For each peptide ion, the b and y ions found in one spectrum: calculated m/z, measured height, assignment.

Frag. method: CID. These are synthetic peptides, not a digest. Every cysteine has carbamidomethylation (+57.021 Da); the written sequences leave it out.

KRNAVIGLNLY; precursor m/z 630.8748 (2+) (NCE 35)
[182.081]=1 = y(1)
[285.180]=12 = b(5)^2
[285.203]=12 = b(2)
[295.165]=5 = y(2)
[341.722]=3 = b(6)^2
[370.232]=10 = b(7)^2
[399.246]=4 = b(3)
[409.208]=3 = y(3)
[426.774]=8 = b(8)^2
[470.283]=5 = b(4)
[483.796]=58 = b(9)^2
[522.292]=1 = y(4)
[540.338]=100 = b(10)^2
[566.827]=1 = y(10)^2
[569.352]=31 = b(5)
[579.314]=3 = y(5)
[682.436]=53 = b(6)
[692.398]=11 = y(6)
[739.457]=10 = b(7)
[791.466]=1 = y(7)
[852.541]=34 = b(8)
[862.503]=1 = y(8)
[966.584]=19 = b(9)
[976.546]=1 = y(9)
[1079.668]=2 = b(10)
[1132.647]=5 = y(10)

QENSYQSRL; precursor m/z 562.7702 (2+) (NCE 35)
[252.150]=1 = y(4)^2
[258.108]=12 = b(2)
[288.203]=17 = y(2)
[333.682]=1 = y(5)^2
[372.151]=8 = b(3)
[375.235]=94 = y(3)
[377.198]=1 = y(6)^2
[434.220]=10 = y(7)^2
[459.183]=3 = b(4)
[497.223]=33 = b(8)^2
[498.741]=2 = y(8)^2
[503.294]=100 = y(4)
[622.247]=5 = b(5)
[666.357]=52 = y(5)
[750.305]=4 = b(6)
[753.389]=25 = y(6)
[837.337]=1 = b(7)
[867.432]=35 = y(7)
[993.438]=1 = b(8)
[996.474]=1 = y(8)

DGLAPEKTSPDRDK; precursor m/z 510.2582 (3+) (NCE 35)
[147.113]=1 = y(1)
[173.056]=2 = b(2)
[209.624]=2 = y(3)^2
[262.140]=1 = y(2)
[286.140]=30 = b(3)
[315.664]=7 = y(5)^2
[356.187]=1 = b(7)^2
[357.177]=12 = b(4)
[359.180]=2 = y(6)^2
[406.711]=1 = b(8)^2
[409.704]=2 = y(7)^2
[418.241]=3 = y(3)
[450.227]=1 = b(9)^2
[454.230]=1 = b(5)
[473.751]=7 = y(8)^2
[498.753]=9 = b(10)^2
[533.268]=1 = y(4)
[538.273]=2 = y(9)^2
[583.272]=1 = b(6)
[586.799]=100 = y(10)^2
[622.318]=79 = y(11)^2
[630.321]=16 = y(5)
[634.318]=1 = b(12)^2
[678.859]=14 = y(12)^2
[691.831]=10 = b(13)^2
[707.370]=2 = y(13)^2
[711.367]=1 = b(7)
[717.353]=2 = y(6)
[812.415]=1 = b(8)
[818.400]=2 = y(7)
[899.447]=2 = b(9)
[946.495]=1 = y(8)
[996.500]=1 = b(10)
[1075.538]=1 = y(9)
[1111.527]=1 = b(11)
[1172.591]=1 = y(10)

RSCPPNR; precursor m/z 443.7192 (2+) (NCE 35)
[175.119]=37 = y(1)
[242.137]=3 = y(4)^2
[244.140]=8 = b(2)
[251.116]=5 = b(4)^2
[289.162]=3 = y(2)
[299.642]=4 = b(5)^2
[322.153]=10 = y(5)^2
[356.663]=3 = b(6)^2
[365.669]=100 = y(6)^2
[386.215]=21 = y(3)
[404.171]=44 = b(3)
[483.267]=22 = y(4)
[501.224]=9 = b(4)
[598.277]=2 = b(5)
[643.298]=12 = y(5)
[712.320]=38 = b(6)
[730.330]=29 = y(6)

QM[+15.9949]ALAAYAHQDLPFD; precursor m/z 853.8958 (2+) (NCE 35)
[276.101]=1 = b(2)
[281.113]=5 = y(2)
[347.138]=1 = b(3)
[378.166]=74 = y(3)
[436.201]=2 = y(7)^2
[460.222]=4 = b(4)
[487.232]=2 = b(9)^2
[491.250]=8 = y(4)
[531.260]=5 = b(5)
[551.261]=2 = b(10)^2
[553.251]=2 = y(9)^2
[602.297]=6 = b(6)
[606.277]=3 = y(5)
[608.774]=3 = b(11)^2
[624.288]=10 = y(11)^2
[665.316]=10 = b(12)^2
[713.843]=11 = b(13)^2
[716.349]=6 = y(13)^2
[734.336]=5 = y(6)
[765.360]=18 = b(7)
[787.377]=48 = b(14)^2
[789.867]=3 = y(14)^2
[836.397]=100 = b(8)
[871.394]=11 = y(7)
[942.432]=10 = y(8)
[973.456]=4 = b(9)
[1101.515]=2 = b(10)
[1105.495]=10 = y(9)
[1176.532]=15 = y(10)
[1216.542]=6 = b(11)
[1247.569]=12 = y(11)
[1329.626]=89 = b(12)
[1360.653]=2 = y(12)
[1426.678]=1 = b(13)
[1431.690]=3 = y(13)

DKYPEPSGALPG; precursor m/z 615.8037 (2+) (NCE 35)
[173.092]=4 = y(2)
[244.129]=5 = b(2)
[286.176]=4 = y(3)
[357.213]=1 = y(4)
[365.674]=1 = b(6)^2
[407.193]=13 = b(3)
[409.190]=1 = b(7)^2
[414.235]=1 = y(5)
[473.219]=1 = b(9)^2
[501.267]=2 = y(6)
[504.245]=2 = b(4)
[529.761]=15 = b(10)^2
[558.290]=4 = y(11)^2
[578.288]=7 = b(11)^2
[598.320]=35 = y(7)
[633.288]=20 = b(5)
[727.362]=2 = y(8)
[730.341]=2 = b(6)
[817.373]=2 = b(7)
[824.415]=25 = y(9)
[874.394]=1 = b(8)
[945.431]=8 = b(9)
[987.478]=16 = y(10)
[1058.515]=100 = b(10)
[1115.573]=1 = y(11)

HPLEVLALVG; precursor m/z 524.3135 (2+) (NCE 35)
[175.108]=2 = y(2)
[235.119]=1 = b(2)
[288.192]=1 = y(3)
[288.661]=1 = b(5)^2
[348.203]=1 = b(3)
[359.229]=1 = y(4)
[380.721]=1 = b(7)^2
[437.263]=11 = b(8)^2
[477.246]=1 = b(4)
[486.797]=100 = b(9)^2
[571.381]=1 = y(6)
[576.314]=1 = b(5)
[689.398]=1 = b(6)
[700.424]=1 = y(7)
[760.435]=2 = b(7)
[813.508]=1 = y(8)
[873.519]=12 = b(8)
[972.588]=1 = b(9)

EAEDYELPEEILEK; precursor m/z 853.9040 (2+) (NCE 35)
[276.155]=2 = y(2)
[330.130]=2 = b(3)
[389.239]=11 = y(3)
[429.234]=1 = y(7)^2
[445.157]=5 = b(4)
[502.324]=10 = y(4)
[550.298]=1 = y(9)^2
[608.220]=14 = b(5)
[631.366]=10 = y(5)
[631.829]=10 = y(10)^2
[737.262]=29 = b(6)
[753.864]=7 = y(12)^2
[760.409]=4 = y(6)
[789.383]=2 = y(13)^2
[857.461]=20 = y(7)
[947.399]=1 = b(8)
[970.546]=100 = y(8)
[1076.442]=1 = b(9)
[1099.588]=64 = y(9)
[1205.484]=3 = b(10)
[1262.651]=19 = y(10)
[1318.568]=9 = b(11)
[1377.678]=13 = y(11)
[1431.653]=3 = b(12)
[1506.721]=2 = y(12)
[1560.695]=4 = b(13)
[1577.758]=1 = y(13)

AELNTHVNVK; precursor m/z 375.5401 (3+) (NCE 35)
[147.113]=3 = y(1)
[180.616]=1 = y(3)^2
[201.087]=100 = b(2)
[230.150]=1 = y(4)^2
[246.181]=4 = y(2)
[298.679]=4 = y(5)^2
[314.171]=6 = b(3)
[333.664]=3 = b(6)^2
[349.203]=9 = y(6)^2
[360.224]=5 = y(3)
[383.198]=1 = b(7)^2
[428.214]=1 = b(4)
[440.220]=3 = b(8)^2
[459.293]=6 = y(4)
[489.754]=4 = b(9)^2
[527.288]=67 = y(9)^2
[529.262]=1 = b(5)
[596.352]=7 = y(5)
[666.321]=1 = b(6)
[697.399]=7 = y(6)
[765.389]=1 = b(7)
[811.442]=1 = y(7)
[879.432]=1 = b(8)
[924.526]=1 = y(8)

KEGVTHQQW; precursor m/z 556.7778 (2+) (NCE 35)
[205.097]=9 = y(1)
[258.145]=9 = b(2)
[315.166]=20 = b(3)
[326.674]=1 = b(6)^2
[333.156]=6 = y(2)
[350.164]=1 = y(5)^2
[390.704]=12 = b(7)^2
[399.698]=3 = y(6)^2
[414.235]=12 = b(4)
[428.209]=2 = y(7)^2
[454.733]=100 = b(8)^2
[461.214]=7 = y(3)
[492.730]=1 = y(8)^2
[515.282]=8 = b(5)
[598.273]=13 = y(4)
[652.341]=37 = b(6)
[699.321]=22 = y(5)
[780.400]=35 = b(7)
[798.389]=2 = y(6)
[855.411]=17 = y(7)
[908.458]=8 = b(8)
[984.453]=17 = y(8)

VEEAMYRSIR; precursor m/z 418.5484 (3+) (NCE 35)
[175.119]=1 = y(1)
[188.121]=1 = y(3)^2
[229.118]=17 = b(2)
[266.172]=1 = y(4)^2
[288.203]=1 = y(2)
[347.703]=2 = y(5)^2
[358.161]=2 = b(3)
[375.235]=1 = y(3)
[429.198]=1 = b(4)
[440.205]=1 = b(7)^2
[448.742]=13 = y(7)^2
[483.721]=1 = b(8)^2
[513.263]=100 = y(8)^2
[540.263]=1 = b(9)^2
[560.238]=1 = b(5)
[577.785]=58 = y(9)^2
[694.399]=1 = y(5)
[723.302]=1 = b(6)

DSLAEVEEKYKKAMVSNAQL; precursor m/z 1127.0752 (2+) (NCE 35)
[316.150]=1 = b(3)
[331.198]=1 = y(3)
[387.187]=3 = b(4)
[445.241]=1 = y(4)
[516.230]=7 = b(5)
[532.273]=7 = y(5)
[545.308]=1 = y(10)^2
[615.298]=8 = b(6)
[631.341]=8 = y(6)
[646.822]=1 = b(11)^2
[710.870]=1 = b(12)^2
[744.341]=7 = b(7)
[746.388]=2 = b(13)^2
[755.408]=2 = y(13)^2
[762.381]=5 = y(7)
[811.908]=3 = b(14)^2
[819.930]=1 = y(14)^2
[833.419]=5 = y(8)
[861.443]=24 = b(15)^2
[869.464]=12 = y(15)^2
[873.384]=10 = b(8)
[904.959]=6 = b(16)^2
[933.985]=5 = y(16)^2
[961.514]=41 = y(9)
[961.980]=41 = b(17)^2
[969.504]=8 = y(17)^2
[997.499]=52 = b(18)^2
[1001.479]=5 = b(9)
[1026.046]=5 = y(18)^2
[1061.528]=100 = b(19)^2
[1089.609]=20 = y(10)
[1164.542]=24 = b(10)
[1252.672]=24 = y(11)
[1292.637]=20 = b(11)
[1380.767]=19 = y(12)
[1420.732]=19 = b(12)
[1491.769]=18 = b(13)
[1509.809]=14 = y(13)
[1622.809]=19 = b(14)
[1638.852]=9 = y(14)
[1721.878]=31 = b(15)
[1737.920]=4 = y(15)
[1808.910]=3 = b(16)
[1866.963]=1 = y(16)
[1922.953]=1 = b(17)
[1938.000]=1 = y(17)
[1993.990]=1 = b(18)